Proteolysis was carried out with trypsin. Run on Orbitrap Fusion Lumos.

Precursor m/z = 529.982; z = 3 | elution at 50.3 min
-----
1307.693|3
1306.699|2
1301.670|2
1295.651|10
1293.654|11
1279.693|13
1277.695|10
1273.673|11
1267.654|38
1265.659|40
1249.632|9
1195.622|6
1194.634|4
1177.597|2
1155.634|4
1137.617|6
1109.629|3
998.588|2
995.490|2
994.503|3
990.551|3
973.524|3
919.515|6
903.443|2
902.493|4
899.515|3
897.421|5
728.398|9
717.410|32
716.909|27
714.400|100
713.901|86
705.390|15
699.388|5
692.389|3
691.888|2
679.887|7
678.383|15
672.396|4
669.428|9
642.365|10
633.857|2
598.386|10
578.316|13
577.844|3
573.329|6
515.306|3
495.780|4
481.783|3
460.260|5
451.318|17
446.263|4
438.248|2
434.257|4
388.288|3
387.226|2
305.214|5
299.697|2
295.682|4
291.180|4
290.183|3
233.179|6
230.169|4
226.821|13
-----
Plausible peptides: {"[+304.2071]-ERVTEAFK[+304.2071]": 0.99}
PTMs: a TMTpro tag on the N-terminus and a TMTpro tag on K8
Chemical formula: C59[13C]14H120N14[15N]4O20
Intensity explained: 17%
Bonds covered: 6 of 7
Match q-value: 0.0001
Observed mass: 1586.924 Da
What each peak is: 291.180 is y2-NH3^2+; 295.682 is b2^2+; 299.697 is y2^2+; 305.214 is cleaved tag; 387.226 is b4-NH3^2+; 434.257 is b1; 451.318 is y1; 460.260 is b5^2+; 495.780 is b6^2+; 573.329 is b2-NH3; 577.844 is y7^2+; 598.386 is y2; 669.428 is y3; 672.396 is b3-NH3; 899.515 is y5; 902.493 is b5-NH3; 919.515 is b5; 973.524 is b6-NH3; 990.551 is b6; 998.588 is y6; 1109.629 is a7; 1137.617 is b7